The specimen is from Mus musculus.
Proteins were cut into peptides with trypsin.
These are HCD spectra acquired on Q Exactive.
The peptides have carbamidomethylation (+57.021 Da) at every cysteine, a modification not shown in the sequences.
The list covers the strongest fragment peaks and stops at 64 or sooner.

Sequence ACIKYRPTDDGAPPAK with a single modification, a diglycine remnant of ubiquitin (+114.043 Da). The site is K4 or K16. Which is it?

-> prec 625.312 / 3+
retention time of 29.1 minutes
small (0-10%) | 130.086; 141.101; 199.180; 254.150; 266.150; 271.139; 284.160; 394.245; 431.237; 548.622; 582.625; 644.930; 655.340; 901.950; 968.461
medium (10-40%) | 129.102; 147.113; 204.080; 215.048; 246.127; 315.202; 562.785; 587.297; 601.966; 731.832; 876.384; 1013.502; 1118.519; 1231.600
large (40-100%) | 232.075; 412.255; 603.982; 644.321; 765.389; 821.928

The evidence from y4 at 412.255, b4 at 587.297 and y12 2+ at 644.321 fits K4 and not K16. The modified site is K4, giving ACIK(gg)YRPTDDGAPPAK.

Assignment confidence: secure, 99%
Marked peaks: 821.928 = y14 2+ | 765.389 = y13 2+ | 412.255 = y4 | 232.075 = b2 | 644.321 = y12 2+ | 204.080 = a2 | 587.297 = b4 | 129.102 = y1-H2O | 562.785 = y11 2+ | 315.202 = y3 | 147.113 = y1 | 731.832 = b12 2+ | 968.461 = y10 | 266.150 = int APP | 130.086 = y1-NH3 | 394.245 = y4-H2O | 901.950 = y15 2+ | 655.340 = y7